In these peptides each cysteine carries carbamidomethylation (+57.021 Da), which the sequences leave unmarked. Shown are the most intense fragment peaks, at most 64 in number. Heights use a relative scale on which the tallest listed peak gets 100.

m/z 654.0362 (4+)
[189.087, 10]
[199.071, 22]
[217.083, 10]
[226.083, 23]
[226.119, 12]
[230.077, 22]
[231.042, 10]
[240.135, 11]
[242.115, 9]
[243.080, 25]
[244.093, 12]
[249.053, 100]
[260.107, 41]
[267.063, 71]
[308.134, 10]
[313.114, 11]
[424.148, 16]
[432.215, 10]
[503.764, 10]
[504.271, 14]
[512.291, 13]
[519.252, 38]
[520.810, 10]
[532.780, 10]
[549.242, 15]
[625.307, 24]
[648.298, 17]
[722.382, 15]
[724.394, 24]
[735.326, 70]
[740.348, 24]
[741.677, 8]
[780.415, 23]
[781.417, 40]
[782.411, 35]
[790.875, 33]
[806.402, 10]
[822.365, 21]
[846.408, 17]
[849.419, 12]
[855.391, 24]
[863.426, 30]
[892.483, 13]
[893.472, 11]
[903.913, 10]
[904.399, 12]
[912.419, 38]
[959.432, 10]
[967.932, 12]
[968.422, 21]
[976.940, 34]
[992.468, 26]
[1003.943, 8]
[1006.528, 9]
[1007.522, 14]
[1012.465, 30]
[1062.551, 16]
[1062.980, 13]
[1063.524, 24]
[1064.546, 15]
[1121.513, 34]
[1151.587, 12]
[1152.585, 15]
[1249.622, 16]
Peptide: MQNDTAENETTEKEEKSESRQE
Conf.: firm, 99%
Not ruled out: -
Modifications: none | Chemical formula: C101H165N31O48S | Error: +0.5 ppm | Backbone bonds with an ion: 16 of 21 | Source protein: Caldesmon (CALD1, Q05682) | Residues: 137-158 | Organism: Homo sapiens | Neutral mass: 2612.116 Da
What each peak is: [(432.215, "y3 +RQE"), (519.252, "y4 +S"), (648.298, "y5 +E"), (735.326, "y6 +S"), (863.426, "y7 +K"), (992.468, "y8 +E"), (1121.513, "y9 +E"), (1249.622, "y10 +K"), (625.307, "y10^2"), (740.348, "y12^2 +TE"), (790.875, "y13^2 +T"), (855.391, "y14^2 +E"), (912.419, "y15^2 +N"), (976.940, "y16^2 +E"), (1012.465, "y17^2 +A"), (1062.980, "y18^2 +T"), (260.107, "b2 +MQ"), (846.408, "y7-NH3"), (903.913, "y15-NH3^2"), (967.932, "y16-H2O^2"), (968.422, "y16-NH3^2"), (1003.943, "y17-NH3^2"), (243.080, "b2-NH3"), (189.087, "internal-DT-CO"), (199.071, "internal-DT-H2O"), (217.083, "internal-DT"), (226.083, "internal-EN-H2O"), (230.077, "internal-ND"), (244.093, "internal-EN")]

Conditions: Organism: Homo sapiens. Conditions of this sample: material: colon mucosa biopsy (sigmoid); clinical group: ulcerative colitis (non-inflamed tissue); method: nanoLC C18, Q Exactive Plus, positive DDA, label-free. Fragmentation method: HCD.